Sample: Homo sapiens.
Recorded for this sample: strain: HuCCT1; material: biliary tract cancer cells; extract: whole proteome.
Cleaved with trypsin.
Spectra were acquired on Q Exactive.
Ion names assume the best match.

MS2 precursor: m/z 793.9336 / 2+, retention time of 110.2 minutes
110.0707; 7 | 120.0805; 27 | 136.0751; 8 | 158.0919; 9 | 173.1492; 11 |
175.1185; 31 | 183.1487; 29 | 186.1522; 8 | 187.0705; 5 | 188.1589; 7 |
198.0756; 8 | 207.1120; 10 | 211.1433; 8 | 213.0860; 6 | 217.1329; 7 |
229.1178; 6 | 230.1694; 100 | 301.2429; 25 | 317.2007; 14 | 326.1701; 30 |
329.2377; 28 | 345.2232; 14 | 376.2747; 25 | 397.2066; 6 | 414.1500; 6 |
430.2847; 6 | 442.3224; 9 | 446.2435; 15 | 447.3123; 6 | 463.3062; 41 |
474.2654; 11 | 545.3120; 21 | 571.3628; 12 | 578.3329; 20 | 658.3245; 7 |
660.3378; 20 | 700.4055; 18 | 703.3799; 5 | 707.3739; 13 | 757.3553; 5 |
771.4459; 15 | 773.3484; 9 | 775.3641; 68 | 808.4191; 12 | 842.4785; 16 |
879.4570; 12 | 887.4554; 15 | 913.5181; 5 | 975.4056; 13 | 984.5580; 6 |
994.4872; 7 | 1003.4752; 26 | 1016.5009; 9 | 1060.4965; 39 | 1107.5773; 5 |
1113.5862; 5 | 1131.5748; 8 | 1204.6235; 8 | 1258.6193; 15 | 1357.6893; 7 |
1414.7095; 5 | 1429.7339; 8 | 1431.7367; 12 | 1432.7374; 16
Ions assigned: 175.12 -> y1, 345.22 -> y3, 474.27 -> y4, 887.46 -> y9, 1016.50 -> y10, 1258.62 -> y12, 329.24 -> b1, 442.32 -> b2, 571.36 -> b3, 700.41 -> b4, 771.45 -> b5, 842.48 -> b6, 913.52 -> b7, 984.56 -> b8, 1113.59 -> b9, 158.09 -> y1-NH3, 301.24 -> a1, 230.17 -> tag ion
Leading candidate: [TMT6plex]-VLEEAAAAEEGLR [99%]
PTMs: a TMT 6/10/11-plex tag on the N-terminus | Monoisotopic mass: 1585.8514 Da | Matched intensity: 35% | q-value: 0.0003 | Source protein: Death-associated protein kinase 3 (DAPK3, O43293) | Position in protein: 328-340 | Organism: Homo sapiens | Observed mass: 1585.853 Da | Residues whose order the peaks leave open: G11-L12